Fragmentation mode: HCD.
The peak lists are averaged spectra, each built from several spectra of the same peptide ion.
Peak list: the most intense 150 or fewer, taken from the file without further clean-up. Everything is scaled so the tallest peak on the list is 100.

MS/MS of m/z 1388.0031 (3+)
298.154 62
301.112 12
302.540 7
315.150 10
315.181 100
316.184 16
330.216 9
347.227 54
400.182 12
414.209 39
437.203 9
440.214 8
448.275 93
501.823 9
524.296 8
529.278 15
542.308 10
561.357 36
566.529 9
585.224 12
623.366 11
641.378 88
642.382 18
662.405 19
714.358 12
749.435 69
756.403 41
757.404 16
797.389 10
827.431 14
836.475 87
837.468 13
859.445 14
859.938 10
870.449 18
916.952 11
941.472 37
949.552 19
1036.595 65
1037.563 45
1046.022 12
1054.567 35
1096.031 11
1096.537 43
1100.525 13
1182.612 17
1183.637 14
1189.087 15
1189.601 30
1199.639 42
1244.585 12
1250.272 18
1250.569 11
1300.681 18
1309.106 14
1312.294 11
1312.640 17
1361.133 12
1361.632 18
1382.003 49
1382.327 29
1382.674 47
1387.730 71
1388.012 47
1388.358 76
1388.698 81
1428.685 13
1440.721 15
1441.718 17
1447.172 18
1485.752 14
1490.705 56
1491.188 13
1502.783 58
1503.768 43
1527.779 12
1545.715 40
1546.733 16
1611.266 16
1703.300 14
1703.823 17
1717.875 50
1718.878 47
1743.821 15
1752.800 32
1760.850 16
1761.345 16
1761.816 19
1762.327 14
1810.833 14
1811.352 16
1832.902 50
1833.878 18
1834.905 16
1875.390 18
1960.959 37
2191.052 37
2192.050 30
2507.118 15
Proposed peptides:
1. VQWKVDNALQSGNSQ(+0.98)ESVTEQDSKDSTYSLSSTLTLSK 0.45
2. VQWKVDNALQSGN(+0.98)SQESVTEQDSKDSTYSLSSTLTLSK 0.45
3. VQWKVDNALQSGNSQESVTEQ(+0.98)DSKDSTYSLSSTLTLSK 0.05
Peak identities under the best match: y(3) 347.227, y(4) 448.275, y(5) 561.357, y(6) 662.405, y(7) 749.435, y(8) 836.475, y(9) 949.552, y(10) 1036.595, y(11) 1199.639, y(12) 1300.681, y(14) 1502.783, y(16) 1717.875, y(16)^2 859.445, y(17) 1832.902, y(17)^2 916.952, y(18) 1960.959, y(20) 2191.052, y(20)^2 1096.031, y(22)^2 1189.087, y(27)^2 1447.172, y(28)^2 1490.705, y(30)^2 1611.266, y(32)^2 1703.823, y(34)^2 1810.833, y(35)^3 1250.272, y(36)^3 1312.294, b(3) 414.209, b(4) 542.308, b(5) 641.378, b(6) 756.403, b(7) 870.449, b(8) 941.472, b(9) 1054.567, b(10) 1182.612, b(13) 1440.721, b(14) 1527.779, y(14)-17 1485.752, y(23)-18^2 1244.585, y(24)-18^2 1309.106, y(29)-18^2 1545.715, y(33)-17^2 1752.800, b(4)-18 524.296, b(5)-18 623.366, b(9)-17 1037.563, prec-18^3 1382.003, prec^3 1388.012, internal-DNA 301.112, internal-WK 315.181, internal-TLT 316.184, internal-VDNA 400.182, internal-WKVD 529.278, b(5) M+1 642.382, b(6) M+1 757.404, y(8) M+1 837.468, y(16)^2 M+1 859.938, y(22)^2 M+1 1189.601, y(36)^3 M+1 1312.640, prec-18^3 M+1 1382.327, prec-18^3 M+2 1382.674, prec^3 M+1 1388.358, prec^3 M+2 1388.698, b(13) M+1 1441.718, y(28)^2 M+1 1491.188, y(14) M+1 1503.768, y(16) M+1 1718.878, y(34)^2 M+1 1811.352, y(17) M+1 1833.878, y(17) M+2 1834.905, y(20) M+1 2192.050